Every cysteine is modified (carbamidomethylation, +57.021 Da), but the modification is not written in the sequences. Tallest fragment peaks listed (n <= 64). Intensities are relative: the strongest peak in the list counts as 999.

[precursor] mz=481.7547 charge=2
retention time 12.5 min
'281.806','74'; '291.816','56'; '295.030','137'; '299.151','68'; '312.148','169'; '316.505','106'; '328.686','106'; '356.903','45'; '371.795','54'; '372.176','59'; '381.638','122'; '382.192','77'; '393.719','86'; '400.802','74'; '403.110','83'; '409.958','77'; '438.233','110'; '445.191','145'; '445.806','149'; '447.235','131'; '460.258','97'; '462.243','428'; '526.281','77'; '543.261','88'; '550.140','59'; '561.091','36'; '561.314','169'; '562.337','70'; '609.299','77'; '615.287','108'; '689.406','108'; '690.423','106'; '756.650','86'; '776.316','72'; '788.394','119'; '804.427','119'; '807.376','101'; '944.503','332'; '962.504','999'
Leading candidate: ASDKVTWR (0.99)
Mods: none
Calculated monoisotopic mass: 961.4981 Da
Bonds covered: 5 of 7
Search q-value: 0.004
From protein: Vitamin B12 receptor (CCNA_01826, A0A0H3C7I0)
Protein positions: 198-205
Protein's organism: Caulobacter vibrioides
Measured neutral mass: 961.495 Da
Peptide ends: one end was not made by the enzyme
Ion assignments:
393.719,y6-H2O^2+
462.243,y3
561.314,y4
689.406,y5
788.394,b7
804.427,y6
962.504,precursor

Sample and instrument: The material is from Caulobacter vibrioides NA1000. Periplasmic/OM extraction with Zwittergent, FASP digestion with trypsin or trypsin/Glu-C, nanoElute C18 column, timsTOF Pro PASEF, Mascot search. Sample conditions: strain: NA1000; medium: PYE. The protease used was trypsin. Instrument for these spectra: timsTOF Pro.